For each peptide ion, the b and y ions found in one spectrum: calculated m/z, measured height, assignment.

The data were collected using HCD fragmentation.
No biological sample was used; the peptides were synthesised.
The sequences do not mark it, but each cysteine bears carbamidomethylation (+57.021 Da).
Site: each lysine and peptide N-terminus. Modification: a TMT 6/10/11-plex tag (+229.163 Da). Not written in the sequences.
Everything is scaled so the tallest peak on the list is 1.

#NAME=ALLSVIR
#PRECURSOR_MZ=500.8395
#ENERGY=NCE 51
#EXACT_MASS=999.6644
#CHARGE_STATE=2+
Peak m/z  Relative intensity  ion
175.12  0.86  y1
288.20  0.09  y2
301.21  0.79  b1
387.27  0.04  y3
414.29  1.00  b2
474.30  0.06  y4
527.38  0.70  b3
587.39  0.06  y5
614.41  0.48  b4
700.47  0.03  y6
713.48  0.01  b5

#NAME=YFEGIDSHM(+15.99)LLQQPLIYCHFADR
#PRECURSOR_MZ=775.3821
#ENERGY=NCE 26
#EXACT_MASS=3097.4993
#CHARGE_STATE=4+
Peak m/z  Relative intensity  ion
175.12  0.06  y1
323.16  0.02  y5^2
361.18  0.02  y3
403.17  0.02  y6^2
484.71  0.05  y7^2
508.25  0.03  y4
541.25  0.03  y8^2
589.79  0.05  b8^2
645.31  0.05  y5
646.32  0.11  y10^2
663.31  0.08  b9^2
669.34  0.01  b3
686.67  0.02  y16^3
710.35  0.01  y11^2
715.68  0.09  y17^3
719.85  0.10  b10^2
726.37  0.02  b4
774.37  0.02  y12^2
776.39  1.00  b11^2
805.34  0.05  y6
830.92  0.02  y13^2
840.42  0.09  b12^2
887.46  0.04  y14^2
904.45  0.19  b13^2
954.48  0.06  b6
960.98  0.02  y15^2
968.40  0.12  y7
1009.52  0.04  b15^2
1041.51  0.01  b7
1066.06  0.01  b16^2
1081.49  0.05  y8
1291.63  0.04  y10

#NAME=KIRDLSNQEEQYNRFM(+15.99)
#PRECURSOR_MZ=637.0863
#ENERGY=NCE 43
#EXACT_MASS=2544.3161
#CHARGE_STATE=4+
Peak m/z  Relative intensity  ion
166.05  0.26  y1
286.21  0.04  b3^3
294.22  0.10  b1^2
313.12  0.13  y2
324.55  0.50  b4^3
350.76  0.09  b2^2
362.25  0.04  b5^3
391.26  0.09  b6^3
428.81  0.10  b3^2
429.27  0.38  b7^3
469.22  0.07  y3
471.96  0.32  b8^3
486.32  0.47  b4^2
514.97  0.08  b9^3
542.87  0.07  b5^2
557.99  0.04  b10^3
583.27  0.22  y4
586.38  0.23  b6^2
587.43  0.07  b1
643.40  1.00  b7^2
707.43  0.30  b8^2
746.33  0.21  y5
771.95  0.15  b9^2
836.48  0.06  b10^2
874.39  0.07  y6
1003.43  0.05  y7

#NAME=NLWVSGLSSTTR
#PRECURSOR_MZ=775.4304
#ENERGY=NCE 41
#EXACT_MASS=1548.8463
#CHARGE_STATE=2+
Peak m/z  Relative intensity  ion
175.12  0.39  y1
276.17  0.09  y2
344.21  1.00  b1
377.21  0.05  y3
457.30  0.63  b2
464.25  0.06  y4
551.28  0.06  y5
643.38  0.45  b3
664.36  0.03  y6
721.38  0.11  y7
742.44  0.20  b4
808.42  0.23  y8
829.48  0.10  b5
886.50  0.23  b6
907.48  0.21  y9
999.58  0.05  b7
1086.61  0.02  b8
1093.56  0.19  y10
1206.65  0.10  y11

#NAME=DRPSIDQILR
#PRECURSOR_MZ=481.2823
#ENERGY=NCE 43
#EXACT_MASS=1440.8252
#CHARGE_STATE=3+
Peak m/z  Relative intensity  ion
175.12  0.56  y1
251.15  0.09  b2^2
288.20  0.10  y2
299.68  0.05  b3^2
343.20  0.04  b4^2
345.20  0.15  b1
399.74  0.02  b5^2
401.29  0.09  y3
457.25  1.00  b6^2
501.30  0.02  b2
521.28  0.36  b7^2
529.35  0.33  y4
549.32  0.04  y9^2
577.82  0.04  b8^2
644.37  0.24  y5
685.38  0.01  b4
844.49  0.06  y7
913.49  0.08  b6
941.54  0.11  y8
1041.55  0.04  b7

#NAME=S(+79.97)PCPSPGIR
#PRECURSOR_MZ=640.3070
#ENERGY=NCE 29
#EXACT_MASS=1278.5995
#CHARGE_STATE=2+
Peak m/z  Relative intensity  ion
175.12  0.23  y1
288.20  0.02  y2
397.17  1.00  b1
442.28  0.15  y4
626.36  0.27  y6
654.25  0.11  b3
786.39  0.03  y7
838.34  0.07  b5
883.45  0.91  y8
992.41  0.03  b7
1105.50  0.05  b8

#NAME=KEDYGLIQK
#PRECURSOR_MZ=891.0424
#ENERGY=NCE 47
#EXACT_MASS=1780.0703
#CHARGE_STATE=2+
Peak m/z  Relative intensity  ion
376.28  0.72  y1
497.78  0.06  b4^2
504.33  0.44  y2
526.29  0.24  b5^2
582.84  0.04  b6^2
587.43  0.55  b1
617.42  0.15  y3
716.47  0.22  b2
730.50  0.06  y4
787.52  0.09  y5
831.50  1.00  b3
950.59  0.07  y6
994.56  0.15  b4
1051.58  0.38  b5
1164.67  0.10  b6
1194.66  0.04  y8
1277.75  0.03  b7

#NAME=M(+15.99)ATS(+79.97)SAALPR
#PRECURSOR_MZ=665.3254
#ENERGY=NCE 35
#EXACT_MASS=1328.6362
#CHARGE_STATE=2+
Peak m/z  Relative intensity  ion
175.12  0.40  y1
272.17  1.00  y2
377.21  0.24  b1
385.26  0.37  y3
448.24  0.13  b2
456.29  0.28  y4
527.33  0.18  y5
614.36  0.63  y6
882.41  0.03  y8
945.40  0.07  b7
953.45  0.05  y9
1058.48  0.07  b8

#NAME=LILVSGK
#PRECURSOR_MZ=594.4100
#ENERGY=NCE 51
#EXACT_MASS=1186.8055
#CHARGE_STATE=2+
Peak m/z  Relative intensity  ion
343.25  1.00  b1
376.28  0.09  y1
433.30  0.11  y2
456.34  0.52  b2
520.33  0.21  y3
569.42  0.23  b3
619.40  0.09  y4
668.49  0.03  b4
732.48  0.05  y5
845.57  0.02  y6

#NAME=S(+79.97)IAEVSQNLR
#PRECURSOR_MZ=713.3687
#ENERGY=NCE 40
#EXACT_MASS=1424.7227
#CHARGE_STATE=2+
Peak m/z  Relative intensity  ion
175.12  1.00  y1
288.20  0.21  y2
397.17  0.23  b1
402.25  0.21  y3
530.30  0.12  y4
581.29  0.12  b3
617.34  0.34  y5
710.33  0.33  b4
716.40  0.51  y6
809.40  0.10  b5
845.45  0.25  y7
916.48  0.49  y8
1029.57  0.34  y9

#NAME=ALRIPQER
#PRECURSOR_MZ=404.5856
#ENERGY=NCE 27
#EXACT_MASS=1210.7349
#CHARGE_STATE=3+
Peak m/z  Relative intensity  ion
175.12  0.75  y1
265.14  0.61  y4^2
285.70  1.00  b3^2
301.21  0.11  b1
304.16  0.04  y2
321.68  0.04  y5^2
342.24  0.25  b4^2
414.29  0.07  b2
432.22  0.07  y3
454.80  0.18  b6^2
519.32  0.43  b7^2
529.27  0.32  y4
642.36  0.07  y5

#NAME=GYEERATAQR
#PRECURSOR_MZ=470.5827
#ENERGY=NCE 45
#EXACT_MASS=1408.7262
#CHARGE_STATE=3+
Peak m/z  Relative intensity  ion
175.12  1.00  y1
287.19  0.36  b1
303.18  0.10  y2
351.70  0.11  y6^2
374.21  0.20  y3
416.23  0.13  y7^2
432.72  0.13  b5^2
450.26  0.41  b2
475.26  0.28  y4
480.75  0.04  y8^2
518.77  0.09  b7^2
546.30  0.32  y5
579.30  0.45  b3
618.31  0.04  b9^2
708.34  0.13  b4